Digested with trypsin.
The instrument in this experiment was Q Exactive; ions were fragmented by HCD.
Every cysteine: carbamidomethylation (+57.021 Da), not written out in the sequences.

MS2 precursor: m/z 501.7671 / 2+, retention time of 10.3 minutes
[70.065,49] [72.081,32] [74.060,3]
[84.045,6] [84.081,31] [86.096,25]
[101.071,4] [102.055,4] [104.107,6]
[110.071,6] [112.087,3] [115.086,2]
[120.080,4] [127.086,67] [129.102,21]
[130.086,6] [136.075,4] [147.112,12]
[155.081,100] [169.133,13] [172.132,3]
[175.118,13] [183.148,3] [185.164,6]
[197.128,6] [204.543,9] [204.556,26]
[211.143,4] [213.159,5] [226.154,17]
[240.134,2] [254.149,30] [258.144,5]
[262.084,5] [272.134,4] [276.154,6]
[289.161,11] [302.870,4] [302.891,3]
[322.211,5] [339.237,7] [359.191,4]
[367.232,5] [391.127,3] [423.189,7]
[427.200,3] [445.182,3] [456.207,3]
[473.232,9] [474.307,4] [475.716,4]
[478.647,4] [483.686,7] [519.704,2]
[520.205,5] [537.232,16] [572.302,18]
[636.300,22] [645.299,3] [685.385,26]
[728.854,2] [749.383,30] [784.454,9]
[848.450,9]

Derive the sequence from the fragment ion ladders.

The neutral mass is 1001.520 Da for the 2+ precursor at m/z 501.7671.

Here is the y series, read from the C-terminus and starting from water plus a proton (19.018):
y1 147.112: +128.094 = K
y2 276.154: +129.042 = E
y3 423.189: +147.035 = M(+15.99)
y4 537.232: +114.043 = N
y5 636.300: +99.068 = V
y6 749.383: +113.083 = L/I
y7 848.450: +99.067 = V
Intact peptide (MH+) less the final y ion: 154.08 = perhaps G + P (order unknown)

Here is the b series, read from the N-terminus and starting from a proton (1.007):
b2 155.081: +154.074 = perhaps G + P (order unknown)
b3 254.149: +99.068 = V
b4 367.232: +113.083 = L/I

From these steps alone: (154.074 Da)VLVNM(ox)EK. Read L as L or I.

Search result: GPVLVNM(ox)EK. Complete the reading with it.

Gap 154.074 -> GP (154.074)
Its calculated mass is 1001.522 Da, and the precursor gives 1001.520.

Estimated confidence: 0.99
Peak identities: y1 at 147.112; y2 at 276.154; y3 at 423.189; y4 at 537.232; y5 at 636.300; y6 at 749.383; y7 at 848.450; b2 at 155.081; b3 at 254.149; b4 at 367.232; y1-H2O at 129.102; y1-NH3 at 130.086; y2-H2O at 258.144; y3-CH4SO at 359.191; y4-CH4SO at 473.232; y4-NH3 at 520.205; y5-CH4SO at 572.302; y6-CH4SO at 685.385; y7-CH4SO at 784.454; a2 at 127.086; a3 at 226.154; a4 at 339.237; int(PV-CO) at 169.133; int(VL-CO) at 185.164; int(PV) at 197.128; int(VL) at 213.159; int(NM(ox)) at 262.084; int(NM(ox)E) at 391.127; imm P at 70.065; imm V at 72.081; imm E-H2O at 84.045; imm K-NH3 at 84.081; imm L/I at 86.096; imm E at 102.055